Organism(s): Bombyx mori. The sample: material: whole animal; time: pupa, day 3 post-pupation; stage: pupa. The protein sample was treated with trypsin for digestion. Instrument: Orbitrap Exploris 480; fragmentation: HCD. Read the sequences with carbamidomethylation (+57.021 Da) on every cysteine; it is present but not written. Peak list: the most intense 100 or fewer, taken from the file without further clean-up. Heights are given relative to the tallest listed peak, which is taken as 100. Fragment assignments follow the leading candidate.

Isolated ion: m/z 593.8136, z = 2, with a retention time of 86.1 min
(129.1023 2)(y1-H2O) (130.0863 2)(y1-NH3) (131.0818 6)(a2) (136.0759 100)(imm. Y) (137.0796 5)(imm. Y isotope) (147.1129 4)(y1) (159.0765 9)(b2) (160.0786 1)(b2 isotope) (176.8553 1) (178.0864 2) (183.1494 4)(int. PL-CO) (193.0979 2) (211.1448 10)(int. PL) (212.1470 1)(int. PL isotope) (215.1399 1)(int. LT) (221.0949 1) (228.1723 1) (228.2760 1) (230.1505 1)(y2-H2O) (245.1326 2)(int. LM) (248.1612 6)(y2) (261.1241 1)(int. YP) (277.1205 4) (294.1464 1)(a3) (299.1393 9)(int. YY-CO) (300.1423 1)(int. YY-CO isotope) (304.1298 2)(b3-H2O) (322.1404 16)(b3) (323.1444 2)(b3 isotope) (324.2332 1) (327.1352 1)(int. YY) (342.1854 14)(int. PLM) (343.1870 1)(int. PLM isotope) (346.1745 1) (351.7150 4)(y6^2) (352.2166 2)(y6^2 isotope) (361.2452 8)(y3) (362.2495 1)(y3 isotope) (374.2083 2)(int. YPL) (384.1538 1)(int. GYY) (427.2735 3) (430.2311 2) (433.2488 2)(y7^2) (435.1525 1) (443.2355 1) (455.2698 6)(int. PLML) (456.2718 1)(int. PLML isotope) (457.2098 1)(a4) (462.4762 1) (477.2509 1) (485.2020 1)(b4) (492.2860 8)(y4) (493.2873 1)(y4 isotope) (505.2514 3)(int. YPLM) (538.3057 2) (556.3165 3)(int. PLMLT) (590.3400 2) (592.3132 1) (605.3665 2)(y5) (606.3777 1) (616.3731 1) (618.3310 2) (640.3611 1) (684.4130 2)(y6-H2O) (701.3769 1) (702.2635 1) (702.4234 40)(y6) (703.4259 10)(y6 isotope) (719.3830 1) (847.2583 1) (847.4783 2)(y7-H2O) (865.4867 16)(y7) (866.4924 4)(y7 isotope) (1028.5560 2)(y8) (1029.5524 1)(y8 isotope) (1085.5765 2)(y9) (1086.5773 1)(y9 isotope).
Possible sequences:
- TGYYPLMLTK, near certain
PTMs: none
Precursor mass error: +1.9 ppm
Bonds covered: 9 of 9
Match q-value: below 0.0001
Precursor neutral mass: 1185.613 Da
Order not shown by the fragments: none